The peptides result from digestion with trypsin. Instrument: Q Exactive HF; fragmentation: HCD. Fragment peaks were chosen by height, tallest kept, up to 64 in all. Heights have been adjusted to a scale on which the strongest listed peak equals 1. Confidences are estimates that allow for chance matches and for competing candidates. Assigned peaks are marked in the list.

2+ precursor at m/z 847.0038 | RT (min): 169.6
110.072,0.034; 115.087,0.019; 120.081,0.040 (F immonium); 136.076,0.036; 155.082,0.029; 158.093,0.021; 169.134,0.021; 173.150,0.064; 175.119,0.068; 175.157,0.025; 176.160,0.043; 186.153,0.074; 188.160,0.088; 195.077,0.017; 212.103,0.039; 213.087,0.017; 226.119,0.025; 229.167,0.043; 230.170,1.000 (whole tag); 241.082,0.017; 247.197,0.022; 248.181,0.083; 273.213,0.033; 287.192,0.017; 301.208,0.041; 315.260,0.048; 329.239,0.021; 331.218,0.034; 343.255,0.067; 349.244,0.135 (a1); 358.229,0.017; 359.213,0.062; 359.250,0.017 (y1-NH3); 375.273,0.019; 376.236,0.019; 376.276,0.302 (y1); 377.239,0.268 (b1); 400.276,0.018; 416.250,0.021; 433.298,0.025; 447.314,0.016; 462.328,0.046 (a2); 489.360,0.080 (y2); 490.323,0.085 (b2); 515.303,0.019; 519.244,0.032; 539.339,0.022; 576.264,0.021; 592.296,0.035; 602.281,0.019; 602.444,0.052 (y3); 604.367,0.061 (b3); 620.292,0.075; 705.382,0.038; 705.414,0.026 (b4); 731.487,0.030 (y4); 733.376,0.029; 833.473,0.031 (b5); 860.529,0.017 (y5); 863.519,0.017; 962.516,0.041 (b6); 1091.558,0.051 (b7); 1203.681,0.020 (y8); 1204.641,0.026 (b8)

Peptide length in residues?
It has 10 residues.

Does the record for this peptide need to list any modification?
Yes, it bears a TMT 6/10/11-plex tag on the N-terminus and a TMT 6/10/11-plex tag on K10.

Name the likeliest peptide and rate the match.
[TMT6plex]-FINTQEELLK[TMT6plex] [firm, 99%]

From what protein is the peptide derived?
CRAL-TRIO domain-containing protein (EMIHUDRAFT_438954, R1B8P6), residues 220 to 229; it is shared, with other genes numbering 1.

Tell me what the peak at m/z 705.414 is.
m/z 705.414 is b4: the first 4 residues (FINT), charge 1+.